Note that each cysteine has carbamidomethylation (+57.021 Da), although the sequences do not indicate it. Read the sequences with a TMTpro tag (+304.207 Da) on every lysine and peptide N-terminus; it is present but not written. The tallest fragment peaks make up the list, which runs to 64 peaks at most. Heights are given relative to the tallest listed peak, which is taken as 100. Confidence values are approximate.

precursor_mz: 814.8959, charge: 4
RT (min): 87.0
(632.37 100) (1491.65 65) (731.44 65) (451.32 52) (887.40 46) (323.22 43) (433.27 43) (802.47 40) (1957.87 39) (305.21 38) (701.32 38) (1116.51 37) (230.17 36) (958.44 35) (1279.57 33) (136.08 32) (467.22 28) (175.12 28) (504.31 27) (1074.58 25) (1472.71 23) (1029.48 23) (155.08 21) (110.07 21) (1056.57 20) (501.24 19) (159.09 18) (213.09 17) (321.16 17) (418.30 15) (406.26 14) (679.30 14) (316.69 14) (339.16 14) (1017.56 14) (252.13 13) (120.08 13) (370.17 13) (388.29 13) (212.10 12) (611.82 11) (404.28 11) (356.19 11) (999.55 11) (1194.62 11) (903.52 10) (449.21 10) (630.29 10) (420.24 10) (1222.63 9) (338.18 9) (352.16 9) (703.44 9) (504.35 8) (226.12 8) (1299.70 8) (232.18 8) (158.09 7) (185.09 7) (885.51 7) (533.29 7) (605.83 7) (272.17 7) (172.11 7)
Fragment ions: 175.12 (y1 +R), 338.18 (y2 +Y), 501.24 (y3 +Y), 630.29 (y4 +E), 701.32 (y5 +A), 887.40 (y6 +W), 958.44 (y7 +A), 1029.48 (y8 +A), 1116.51 (y9 +S), 1279.57 (y10 +Y), 1491.65 (y12 +PD), 1957.87 (y17), 433.27 (b1 +Q), 504.31 (b2 +A), 632.37 (b3 +Q), 731.44 (b4 +V), 802.47 (b5 +A), 903.52 (b6 +T), 1017.56 (b8 +GG), 1074.58 (b9 +G), 1299.70 (b12 +PGA), 158.09 (y1-NH3), 321.16 (y2-NH3), 885.51 (b6-H2O), 999.55 (b8-H2O), 1056.57 (b9-H2O), 703.44 (a4), 155.08 (internal GP), 185.09 (internal PD-CO), 212.10 (internal GGP), 213.09 (internal PD), 226.12 (internal QP), 252.13 (internal PPG), 339.16 (internal PPGS), 370.17 (internal PGSQ), 467.22 (internal PPGSQ), 136.08 (Imm-Y), 159.09 (Imm-W), 305.21 (intact tag)
Candidates:
1. QAQVATGGGPGAPPGSQPDYSAAWAEYYR | secure, 99%
Share of listed intensity explained: 72%
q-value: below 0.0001
From protein: Far upstream element-binding protein 2 (Khsrp, Q3U0V1)
Location: 656-684
Taxon: Mus musculus

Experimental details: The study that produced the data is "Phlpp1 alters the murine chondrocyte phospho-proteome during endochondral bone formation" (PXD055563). Biological source: Mus musculus. The sample: material: chondrocytes; extract: total protein (unenriched); fraction: 09. Peptides were produced with trypsin as the protease. Recorded on Orbitrap Fusion Lumos.